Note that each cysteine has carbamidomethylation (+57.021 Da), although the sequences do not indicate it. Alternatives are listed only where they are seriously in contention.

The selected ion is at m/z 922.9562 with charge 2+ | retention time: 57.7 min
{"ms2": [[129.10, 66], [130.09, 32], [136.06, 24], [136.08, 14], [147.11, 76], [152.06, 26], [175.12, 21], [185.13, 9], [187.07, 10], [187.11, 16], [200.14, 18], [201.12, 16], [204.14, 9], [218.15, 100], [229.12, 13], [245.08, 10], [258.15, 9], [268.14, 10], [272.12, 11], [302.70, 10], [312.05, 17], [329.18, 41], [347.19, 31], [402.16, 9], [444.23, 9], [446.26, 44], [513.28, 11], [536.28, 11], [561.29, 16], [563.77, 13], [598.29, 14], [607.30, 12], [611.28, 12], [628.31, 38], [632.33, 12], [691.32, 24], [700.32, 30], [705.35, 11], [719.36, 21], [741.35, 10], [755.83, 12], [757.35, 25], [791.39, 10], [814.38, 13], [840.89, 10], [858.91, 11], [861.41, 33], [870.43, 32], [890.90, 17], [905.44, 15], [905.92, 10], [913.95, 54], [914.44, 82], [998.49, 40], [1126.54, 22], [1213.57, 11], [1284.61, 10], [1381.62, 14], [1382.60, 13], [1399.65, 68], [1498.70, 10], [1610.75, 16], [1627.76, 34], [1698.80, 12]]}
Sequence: QREVDELQQSADVEAK
P(correct): 0.99
Mods: none; Elemental formula: C75H125N23O31; Precursor error: +3.6 ppm; Intensity explained: 76%; Bond coverage: 12 of 15; Source protein: MYOsin heavy chain structural genes (myo-5, Q21000); Position in protein: 1235-1250; Neutral mass: 1843.898 Da
Interpreted peaks: y2 at 218.15 | parent-NH3^2+ at 914.44 | y1 at 147.11 | b12 at 1399.65 | y1-H2O at 129.10 | parent-H2O^2+ at 913.95 | y4 at 446.26 | y3-H2O at 329.18 | b8 at 998.49 | b5 at 628.31 | b14 at 1627.76 | y1-NH3 at 130.09 | b7 at 870.43 | y3 at 347.19 | b12^2+ at 700.32 | b6 at 757.35 | b12-H2O^2+ at 691.32 | b9 at 1126.54 | y7 at 719.36 | y2-H2O at 200.14 | y2-NH3 at 201.12 | y5 at 561.29 | b10-H2O^2+ at 598.29 | b14^2+ at 814.38 | internal EV at 229.12 | b9^2+ at 563.77 | b15 at 1698.80 | b5-NH3 at 611.28 | y6 at 632.33 | b10^2+ at 607.30 | b4 at 513.28 | b10 at 1213.57 | b11 at 1284.61 | internal DE at 245.08 | b13 at 1498.70 | b15-H2O^2+ at 840.89 | b2-NH3 at 268.14 | internal AD at 187.07 | b13-NH3^2+ at 741.35 | internal QSAD at 402.16

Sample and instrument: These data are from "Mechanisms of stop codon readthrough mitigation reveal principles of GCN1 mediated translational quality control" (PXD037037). The study covers Caenorhabditis elegans and Homo sapiens. Digestion of the proteins employed trypsin. Data were collected with HCD fragmentation on Q Exactive HF.